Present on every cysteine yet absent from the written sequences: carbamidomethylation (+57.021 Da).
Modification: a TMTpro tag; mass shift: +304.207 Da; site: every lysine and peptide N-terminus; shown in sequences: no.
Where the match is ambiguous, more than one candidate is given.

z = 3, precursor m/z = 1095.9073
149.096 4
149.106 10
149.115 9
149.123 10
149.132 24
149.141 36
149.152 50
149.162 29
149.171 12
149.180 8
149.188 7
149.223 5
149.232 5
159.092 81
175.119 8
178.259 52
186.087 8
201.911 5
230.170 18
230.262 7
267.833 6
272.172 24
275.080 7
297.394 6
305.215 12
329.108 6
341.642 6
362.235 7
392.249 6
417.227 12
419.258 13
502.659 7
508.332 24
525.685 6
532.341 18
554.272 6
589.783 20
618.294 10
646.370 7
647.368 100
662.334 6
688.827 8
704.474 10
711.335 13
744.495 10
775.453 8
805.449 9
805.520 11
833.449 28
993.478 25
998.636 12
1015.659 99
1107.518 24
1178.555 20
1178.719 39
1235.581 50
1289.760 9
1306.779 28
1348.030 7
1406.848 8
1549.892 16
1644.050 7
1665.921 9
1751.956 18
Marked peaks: 647.368 -> b4 | 1015.659 -> y6 | 159.092 -> Imm-W | 1235.581 -> b9 | 1178.719 -> y7 | 833.449 -> b5 | 1306.779 -> y8 | 993.478 -> b6 | 508.332 -> y6(2+) | 272.172 -> y2 | 1107.518 -> b7 | 1178.555 -> b8 | 1751.956 -> y13 | 532.341 -> b3 | 1549.892 -> y11 | 419.258 -> b2 | 305.215 -> tag ion | 998.636 -> y6-17 | 805.520 -> y4 | 704.474 -> y3 | 744.495 -> int(PITK) | 1289.760 -> y8-17 | 805.449 -> a5 | 775.453 -> y11(2+) | 175.119 -> y1 | 186.087 -> int(NA) | 275.080 -> int(CN) | 362.235 -> b1
Peptide candidates:
  GGLDWCNAGWLSDGSVQYPITKPR [99%]
Chemical formula: C135[13C]14H227N35[15N]4O42S | Calculated monoisotopic mass: 3284.6898 Da | Precursor mass error: +3.1 ppm | Matched intensity: 62% | Cleavages seen: 18 of 23 | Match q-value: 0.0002 | Source protein: Hyaluronan and proteoglycan link protein 1 (Hapln1, Q9QUP5) | Location: 202-225 | Species: Mus musculus | Observed mass: 3284.700 Da | Residues whose order the peaks leave open: W10-L11, S12-D13, G14-V16, P19-I20

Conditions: Sampled organism(s): Mus musculus. Sample details: material: heart. For digestion, trypsin was used. Setup: Orbitrap Fusion Lumos, HCD.